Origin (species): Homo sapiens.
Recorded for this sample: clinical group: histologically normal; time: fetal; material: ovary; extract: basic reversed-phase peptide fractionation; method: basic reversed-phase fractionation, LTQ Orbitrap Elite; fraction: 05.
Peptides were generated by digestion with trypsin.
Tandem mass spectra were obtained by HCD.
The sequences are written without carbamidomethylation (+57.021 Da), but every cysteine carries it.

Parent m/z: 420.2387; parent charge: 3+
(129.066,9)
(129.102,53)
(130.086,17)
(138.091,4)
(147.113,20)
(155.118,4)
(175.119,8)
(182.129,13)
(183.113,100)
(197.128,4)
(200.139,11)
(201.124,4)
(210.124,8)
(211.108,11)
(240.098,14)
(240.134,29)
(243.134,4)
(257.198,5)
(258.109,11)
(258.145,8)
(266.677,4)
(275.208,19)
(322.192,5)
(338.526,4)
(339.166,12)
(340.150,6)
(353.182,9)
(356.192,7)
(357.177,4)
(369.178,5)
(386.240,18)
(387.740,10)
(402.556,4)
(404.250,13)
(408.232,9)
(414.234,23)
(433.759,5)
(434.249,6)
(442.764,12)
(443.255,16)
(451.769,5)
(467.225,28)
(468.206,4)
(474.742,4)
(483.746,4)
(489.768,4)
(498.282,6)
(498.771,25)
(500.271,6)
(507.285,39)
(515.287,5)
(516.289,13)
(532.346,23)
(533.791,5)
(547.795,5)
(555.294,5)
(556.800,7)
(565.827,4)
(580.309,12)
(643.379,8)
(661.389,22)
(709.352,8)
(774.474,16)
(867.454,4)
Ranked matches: {"QVEQLEKEKK": "confident"}
PTMs: none
Monoisotopic mass: 1257.6929 Da
Mass error: +1.1 ppm
Bonds covered: 9 of 9
Order taken from the database: none
Annotated peaks: 129.102 -> y1-H2O; 130.086 -> y1-NH3; 147.113 -> y1; 200.139 -> a2; 210.124 -> b2-H2O; 211.108 -> b2-NH3; 240.098 -> int EQ-H2O; 240.134 -> int EK-H2O; 243.134 -> int LE; 257.198 -> y2-H2O; 258.109 -> int EQ; 258.145 -> int EK; 266.677 -> y4(2+); 275.208 -> y2; 322.192 -> y5-H2O(2+); 339.166 -> b3-H2O; 340.150 -> b3-NH3; 357.177 -> b3; 386.240 -> y3-H2O; 387.740 -> y6(2+); 404.250 -> y3; 414.234 -> precursor-H2O(3+); 442.764 -> y7-H2O(2+); 443.255 -> y7-NH3(2+); 451.769 -> y7(2+); 467.225 -> b4-H2O; 468.206 -> b4-NH3; 483.746 -> b8-H2O(2+); 500.271 -> int LEKE; 507.285 -> y8-H2O(2+); 516.289 -> y8(2+); 532.346 -> y4; 547.795 -> b9-H2O(2+); 556.800 -> b9(2+); 565.827 -> y9(2+); 580.309 -> b5-H2O; 643.379 -> y5-H2O; 661.389 -> y5; 709.352 -> b6-H2O; 774.474 -> y6